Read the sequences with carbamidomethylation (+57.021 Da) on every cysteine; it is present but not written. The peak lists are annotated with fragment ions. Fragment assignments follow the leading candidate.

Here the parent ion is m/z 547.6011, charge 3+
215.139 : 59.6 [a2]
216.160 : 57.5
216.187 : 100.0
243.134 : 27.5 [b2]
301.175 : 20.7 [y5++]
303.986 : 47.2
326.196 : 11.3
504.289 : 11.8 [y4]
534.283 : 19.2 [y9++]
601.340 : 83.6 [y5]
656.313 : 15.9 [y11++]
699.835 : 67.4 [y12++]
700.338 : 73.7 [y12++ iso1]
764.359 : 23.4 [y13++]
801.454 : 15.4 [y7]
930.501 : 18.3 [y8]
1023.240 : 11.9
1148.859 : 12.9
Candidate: LESEDHESIPSNKR
Probability: 99%
Not ruled out: n/a
Elemental formula: C67H109N21O27; Theoretical neutral mass: 1639.7802 Da; Intensity explained: 64%; Bonds covered: 8 of 13; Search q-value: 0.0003; Organism: Danio rerio; Precursor neutral mass: 1639.781 Da; Order not shown by the fragments: E4-D5, S8-I9, S11-R14

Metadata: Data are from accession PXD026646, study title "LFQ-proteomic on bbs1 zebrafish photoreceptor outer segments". The sample is from Danio rerio. Outer segments isolated from dissected retinae, sucrose gradient enrichment, iST kit digestion (trypsin), iRT spike-in; nanoLC C18 (M-Class) on Q Exactive HF-X, DDA top20 HCD, label-free quantification. The sample: material: photoreceptor outer segments (retina); genotype: wild type sibling; time: adult, 5 months; extract: sucrose gradient enriched outer segments. Cleavage enzyme: trypsin. Fragmentation mode: HCD.